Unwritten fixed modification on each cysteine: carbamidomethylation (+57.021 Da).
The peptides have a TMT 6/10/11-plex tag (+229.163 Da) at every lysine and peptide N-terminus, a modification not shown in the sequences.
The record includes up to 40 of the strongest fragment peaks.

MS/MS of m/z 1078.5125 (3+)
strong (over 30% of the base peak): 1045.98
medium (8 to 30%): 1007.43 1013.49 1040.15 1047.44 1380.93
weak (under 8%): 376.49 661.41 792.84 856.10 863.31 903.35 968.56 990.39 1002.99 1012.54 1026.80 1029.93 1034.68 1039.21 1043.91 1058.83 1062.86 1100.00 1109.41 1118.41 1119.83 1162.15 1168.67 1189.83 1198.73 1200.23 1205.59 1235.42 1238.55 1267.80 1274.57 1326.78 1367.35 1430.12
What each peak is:
376.49: y1
661.41: y3
863.31: y5
1274.57: y19(2+)
1326.78: y10-98
792.84: b10-98(2+)
968.56: b13-98(2+)
1380.93: b20-98(2+)
1045.98: p-98(3+)
Putative IDs: {"KVAELEEEQS(+79.97)QGS(+79.97)SSYSDWVK": "65%", "KVAELEEEQS(+79.97)QGSSS(+79.97)YSDWVK": "15%", "KVAELEEEQS(+79.97)QGSS(+79.97)SYSDWVK": "10%"}
The peaks do not settle the modification site.
Protein match: Microtubule-associated protein 1A (Map1a, Q9QYR6)
Taxon: Mus musculus
Precursor neutral mass: 3232.516 Da

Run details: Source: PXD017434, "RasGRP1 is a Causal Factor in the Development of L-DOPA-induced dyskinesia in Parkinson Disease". Origin (species): Mus musculus. The sample: material: striatum; treatment: L-DOPA; extract: phosphopeptide enrichment (Fe-NTA). enzyme=trypsin. Instrument: Orbitrap Fusion; fragmentation: CID. Fragment tolerance: 0.5 m/z.